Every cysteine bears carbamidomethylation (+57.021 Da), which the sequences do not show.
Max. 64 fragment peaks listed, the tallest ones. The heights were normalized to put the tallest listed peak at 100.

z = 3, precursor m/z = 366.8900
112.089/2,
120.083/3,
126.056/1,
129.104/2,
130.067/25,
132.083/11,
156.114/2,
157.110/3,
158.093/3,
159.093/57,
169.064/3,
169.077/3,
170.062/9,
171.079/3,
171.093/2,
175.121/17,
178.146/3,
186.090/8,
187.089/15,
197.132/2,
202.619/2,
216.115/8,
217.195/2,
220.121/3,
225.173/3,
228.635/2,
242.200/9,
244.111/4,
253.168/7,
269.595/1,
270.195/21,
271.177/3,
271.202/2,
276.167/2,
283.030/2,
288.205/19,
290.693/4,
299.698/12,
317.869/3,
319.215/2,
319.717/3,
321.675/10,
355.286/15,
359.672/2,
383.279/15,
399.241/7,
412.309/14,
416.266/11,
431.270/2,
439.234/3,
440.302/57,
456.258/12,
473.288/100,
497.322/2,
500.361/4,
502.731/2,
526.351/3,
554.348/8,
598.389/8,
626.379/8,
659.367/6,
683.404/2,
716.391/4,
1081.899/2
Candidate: RLIGWGQIR
Probability correct: 99%
Mods: none
Formula: C50H83N17O11
Mass error: +2.2 ppm
Intensity explained: 74%
Neutral mass: 1097.648 Da
Annotated peaks:
112.089/2 <imm(R-NH3)>,
120.083/3 <none>,
126.056/1 <none>,
129.104/2 <none>,
130.067/25 <none>,
132.083/11 <none>,
156.114/2 <none>,
157.110/3 <y1-H2O>,
158.093/3 <y1-NH3>,
159.093/57 <imm(W)>,
169.064/3 <none>,
169.077/3 <none>,
170.062/9 <none>,
171.079/3 <none>,
171.093/2 <none>,
175.121/17 <y1>,
178.146/3 <none>,
186.090/8 <internal GQ>,
187.089/15 <none>,
197.132/2 <none>,
202.619/2 <none>,
216.115/8 <internal GW-CO>,
217.195/2 <none>,
220.121/3 <none>,
225.173/3 <none>,
228.635/2 <y4-NH3(2+)>,
242.200/9 <a2>,
244.111/4 <internal GW>,
253.168/7 <b2-NH3>,
269.595/1 <none>,
270.195/21 <b2>,
271.177/3 <y2-NH3>,
271.202/2 <none>,
276.167/2 <none>,
283.030/2 <none>,
288.205/19 <y2>,
290.693/4 <none>,
299.698/12 <none>,
317.869/3 <none>,
319.215/2 <none>,
319.717/3 <none>,
321.675/10 <y5-NH3(2+)>,
355.286/15 <a3>,
359.672/2 <none>,
383.279/15 <b3>,
399.241/7 <y3-NH3>,
412.309/14 <a4>,
416.266/11 <y3>,
431.270/2 <none>,
439.234/3 <none>,
440.302/57 <b4>,
456.258/12 <y4-NH3>,
473.288/100 <y4>,
497.322/2 <none>,
500.361/4 <none>,
502.731/2 <none>,
526.351/3 <none>,
554.348/8 <none>,
598.389/8 <a5>,
626.379/8 <b5>,
659.367/6 <y5>,
683.404/2 <b6>,
716.391/4 <y6>,
1081.899/2 <none>

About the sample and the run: Sample organism: Homo sapiens. For these spectra the fragmentation method was HCD.